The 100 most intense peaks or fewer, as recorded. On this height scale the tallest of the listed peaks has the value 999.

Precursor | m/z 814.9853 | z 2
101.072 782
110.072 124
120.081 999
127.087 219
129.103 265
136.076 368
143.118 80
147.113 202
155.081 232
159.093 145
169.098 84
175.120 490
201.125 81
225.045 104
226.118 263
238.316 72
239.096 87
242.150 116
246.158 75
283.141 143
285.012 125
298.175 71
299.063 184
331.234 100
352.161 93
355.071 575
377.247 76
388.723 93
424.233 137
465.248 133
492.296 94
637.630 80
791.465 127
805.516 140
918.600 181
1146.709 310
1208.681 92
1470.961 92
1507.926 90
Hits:
#1 GPQSLEVITLLFALK (confidence 0.99)
Modifications: none
Formula: C77H129N17O21
Mass error: +0.7 ppm
Intensity explained: 49%
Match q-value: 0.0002
Organism: Trypanosoma brucei
Stretches of unproven order: G1-P2, S4-L5, E6-V7, T9-F12, A13-L14
What each peak is:
120.081 F immonium
101.072 Q immonium
1146.709 y10
129.103 y1-H2O
155.081 b2
127.087 a2
147.113 y1
918.600 y8
283.141 b3
805.516 y7
465.248 b5-H2O
331.234 y3
352.161 b4-H2O

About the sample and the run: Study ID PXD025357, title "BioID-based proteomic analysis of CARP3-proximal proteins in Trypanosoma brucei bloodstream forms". Species: Trypanosoma brucei. Experimental condition: material: cells; time: bloodstream form. Digestion protease: trypsin. What were the spectra measured on? Q Exactive. Multiply charged fragments may be listed at their singly charged m/z, since the data were charge-deconvoluted.